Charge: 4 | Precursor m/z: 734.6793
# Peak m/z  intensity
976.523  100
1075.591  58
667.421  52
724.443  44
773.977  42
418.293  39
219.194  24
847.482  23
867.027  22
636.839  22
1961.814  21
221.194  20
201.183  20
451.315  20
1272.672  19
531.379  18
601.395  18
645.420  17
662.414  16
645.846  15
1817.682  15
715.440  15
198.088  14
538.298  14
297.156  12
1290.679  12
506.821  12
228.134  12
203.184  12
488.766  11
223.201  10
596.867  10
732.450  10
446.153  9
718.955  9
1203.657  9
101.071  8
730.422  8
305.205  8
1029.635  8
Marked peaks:
451.32	y1+
667.42	y7++
724.44	y8++
773.98	y9++
867.03	y11++
418.29	b1+
531.38	b2+
645.42	b3+
732.45	b4+
847.48	b5+
976.52	b6+
1075.59	b7+
1203.66	b8+
1290.68	b9+
715.44	y4-H2O+
1272.67	b9-H2O+
730.42	precursor-NH3++++
228.13	internal-IN
446.15	internal-NSDE
601.40	internal-PAK[+304.2054]
101.07	Q immonium
ID: [+304.2054]-IINSDEVQSVVNPAK[+304.2054]PGQK[+304.2054] (confidence 99%)
Modifications: an iTRAQ 8-plex tag on the N-terminus, an iTRAQ 8-plex tag on K15 and an iTRAQ 8-plex tag on K19
Formula: C108[13C]21H219N34[15N]3O39
Bonds covered: 13 of 18
Residues whose order the peaks leave open: P13-Q18

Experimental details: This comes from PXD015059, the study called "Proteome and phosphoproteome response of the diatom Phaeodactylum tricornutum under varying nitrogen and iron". The specimen is from Phaeodactylum tricornutum. The sample: material: cells; fraction: fraction 3. MS instrument: LTQ Orbitrap Velos.